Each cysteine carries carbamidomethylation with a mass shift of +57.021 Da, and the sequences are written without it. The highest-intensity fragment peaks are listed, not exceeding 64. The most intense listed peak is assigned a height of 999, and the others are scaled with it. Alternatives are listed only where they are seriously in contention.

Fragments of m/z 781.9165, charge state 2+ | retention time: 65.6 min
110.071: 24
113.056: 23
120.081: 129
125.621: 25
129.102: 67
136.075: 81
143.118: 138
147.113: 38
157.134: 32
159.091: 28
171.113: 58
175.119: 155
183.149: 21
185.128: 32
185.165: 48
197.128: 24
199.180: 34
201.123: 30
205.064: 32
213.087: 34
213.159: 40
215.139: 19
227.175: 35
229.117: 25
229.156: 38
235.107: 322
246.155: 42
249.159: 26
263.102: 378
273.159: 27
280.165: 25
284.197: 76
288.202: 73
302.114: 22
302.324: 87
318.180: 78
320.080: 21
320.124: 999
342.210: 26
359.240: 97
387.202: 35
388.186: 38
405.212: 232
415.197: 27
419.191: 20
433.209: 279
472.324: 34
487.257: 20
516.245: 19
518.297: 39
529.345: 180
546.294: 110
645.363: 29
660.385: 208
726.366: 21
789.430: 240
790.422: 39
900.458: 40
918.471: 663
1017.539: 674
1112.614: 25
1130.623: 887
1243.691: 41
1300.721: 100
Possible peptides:
#1 DFGILVEEMGLALR - 0.99
Mods: none
Elemental formula: C70H115N17O21S
Monoisotopic mass: 1561.8174 Da
Precursor mass error: +0.7 ppm
Backbone bonds with an ion: 12 of 13
Explained peaks:
b3+	320.124
y10+	1130.623
y9+	1017.539
y8+	918.471
b2+	263.102
a2+	235.107
b4+	433.209
y7+	789.430
a4+	405.212
y6+	660.385
y5+	529.345
y1+	175.119
int(GI-CO)	143.118
immonium F	120.081
b5+	546.294
y12+	1300.721
y3+	359.240
int(FGI)	318.180
int(GIL)	284.197
y2+	288.202
int(GI)	171.113
int(LV-CO)	185.165
y8-H2O+	900.458
int(LV)	213.159
a5+	518.297
int(IL)	227.175
y4+	472.324
int(IL-CO)	199.180
int(LA-CO)	157.134
int(LA)	185.128
int(VE-CO)	201.123
b6+	645.363
b4-H2O+	415.197
y3-NH3+	342.210
y10-H2O+	1112.614
int(VE)	229.117
b3-H2O+	302.114

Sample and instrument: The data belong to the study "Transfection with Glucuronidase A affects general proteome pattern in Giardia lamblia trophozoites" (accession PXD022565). Biological source: Giardia duodenalis assemblage B. Sample details: strain: WBC6; material: trophozoites; genotype: wild type (untransfected); medium: modified TYI-S-33. Peptides were generated by digestion with trypsin. Peptides were fragmented with HCD and the spectra were recorded on Q Exactive HF.